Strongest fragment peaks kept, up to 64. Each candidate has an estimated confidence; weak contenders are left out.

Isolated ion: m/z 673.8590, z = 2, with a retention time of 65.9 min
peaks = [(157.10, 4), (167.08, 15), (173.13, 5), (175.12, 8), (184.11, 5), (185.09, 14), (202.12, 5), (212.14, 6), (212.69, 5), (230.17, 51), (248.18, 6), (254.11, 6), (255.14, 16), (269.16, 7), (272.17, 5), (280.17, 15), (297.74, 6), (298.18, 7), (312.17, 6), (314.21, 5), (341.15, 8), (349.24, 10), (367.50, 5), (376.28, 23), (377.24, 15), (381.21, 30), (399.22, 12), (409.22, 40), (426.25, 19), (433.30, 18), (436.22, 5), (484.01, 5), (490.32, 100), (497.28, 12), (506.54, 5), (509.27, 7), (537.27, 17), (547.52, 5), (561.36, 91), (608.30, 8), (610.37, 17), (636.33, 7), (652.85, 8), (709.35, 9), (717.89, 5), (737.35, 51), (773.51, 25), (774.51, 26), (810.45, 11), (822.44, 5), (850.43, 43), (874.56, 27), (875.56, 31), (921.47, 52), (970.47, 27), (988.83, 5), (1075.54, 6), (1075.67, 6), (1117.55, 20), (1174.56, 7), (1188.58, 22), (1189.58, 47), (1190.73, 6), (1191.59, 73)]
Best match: [TMT6plex]-FC[Carbamidomethyl]AELAPGPR (very strong)
Modifications: a TMT 6/10/11-plex tag on the N-terminus and carbamidomethylation on C2
Formula: C57[13C]4H96N15[15N]O16S
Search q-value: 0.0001
Protein match: UDP-N-acetylglucosamine pyrophosphorylase 1 like 1 (UAP1L1, A0ABI7Z7D8)
Protein positions: 22-31
Organism: Felis catus
Precursor neutral mass: 1345.703 Da
Assigned peaks: [(175.12, "y1"), (230.17, "whole tag"), (255.14, "y2-NH3"), (272.17, "y2"), (312.17, "y3-NH3"), (349.24, "a1"), (377.24, "b1"), (409.22, "y4-NH3"), (426.25, "y4"), (497.28, "y5"), (509.27, "a2"), (537.27, "b2"), (608.30, "b3"), (610.37, "y6"), (709.35, "a4"), (737.35, "b4"), (810.45, "y8"), (822.44, "a5"), (850.43, "b5"), (921.47, "b6"), (970.47, "y9"), (1075.54, "b8")]

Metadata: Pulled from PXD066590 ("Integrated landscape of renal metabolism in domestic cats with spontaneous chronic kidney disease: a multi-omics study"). The specimen is from Felis catus. Sample details: material: kidney medulla. Protein digestion was performed with trypsin. Instrument for these spectra: Orbitrap Fusion Lumos.